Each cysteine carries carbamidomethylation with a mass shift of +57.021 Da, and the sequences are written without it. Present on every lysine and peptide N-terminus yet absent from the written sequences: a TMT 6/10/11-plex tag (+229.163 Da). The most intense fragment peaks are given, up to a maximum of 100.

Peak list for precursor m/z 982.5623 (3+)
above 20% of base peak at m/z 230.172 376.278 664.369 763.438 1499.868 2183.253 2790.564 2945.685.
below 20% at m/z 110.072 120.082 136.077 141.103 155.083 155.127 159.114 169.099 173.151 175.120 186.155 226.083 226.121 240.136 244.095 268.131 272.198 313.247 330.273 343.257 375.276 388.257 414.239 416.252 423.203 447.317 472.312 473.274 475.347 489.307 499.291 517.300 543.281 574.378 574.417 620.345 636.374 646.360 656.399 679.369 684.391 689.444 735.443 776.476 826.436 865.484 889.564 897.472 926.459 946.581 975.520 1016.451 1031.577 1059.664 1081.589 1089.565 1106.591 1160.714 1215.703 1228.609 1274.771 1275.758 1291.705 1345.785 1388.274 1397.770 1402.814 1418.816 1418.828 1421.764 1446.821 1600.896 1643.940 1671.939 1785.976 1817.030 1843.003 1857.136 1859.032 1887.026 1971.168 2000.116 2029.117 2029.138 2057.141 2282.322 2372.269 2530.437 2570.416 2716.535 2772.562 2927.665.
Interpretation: WTFVPDNKPGAGGTIGISDVVK
Posterior probability: 0.99
Modified residues: only the fixed ones
Bonds covered: 19 of 21
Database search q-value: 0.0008
Organism: Cupriavidus necator
Measured neutral mass: 2944.665 Da
Fragment assignments:
mz,ion
376.278,y1
475.347,y2
574.417,y3
689.444,y4
776.476,y5
889.564,y6
946.581,y7
1059.664,y8
1160.714,y9
1345.785,y12
1402.814,y13
1499.868,y14
1857.136,y15
1971.168,y16
2183.253,y18
2282.322,y19
2530.437,y21
416.252,b1
517.300,b2
664.369,b3
763.438,b4
975.520,b6
1089.565,b7
1446.821,b8
1600.896,b10
1671.939,b11
1785.976,b13
1887.026,b14
2000.116,b15
2057.141,b16
2372.269,b19
2570.416,b21
499.291,b2-18
646.360,b3-18
388.257,a1
489.307,a2
636.374,a3
735.443,a4
1418.828,a8
1643.940,a11
1859.032,a14
2029.138,a16
2945.685,p
155.083,int. PG
226.121,int. PGA
472.312,int. NK
684.391,int. PDNK
120.082,imm. F
230.172,tag ion

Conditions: Taxon: Cupriavidus necator H16. The sample: strain: H16; material: cells. The protein sample was treated with trypsin for digestion. Acquisition was done on Q Exactive. Multiply charged fragments may be listed at their singly charged m/z, since the data were charge-deconvoluted.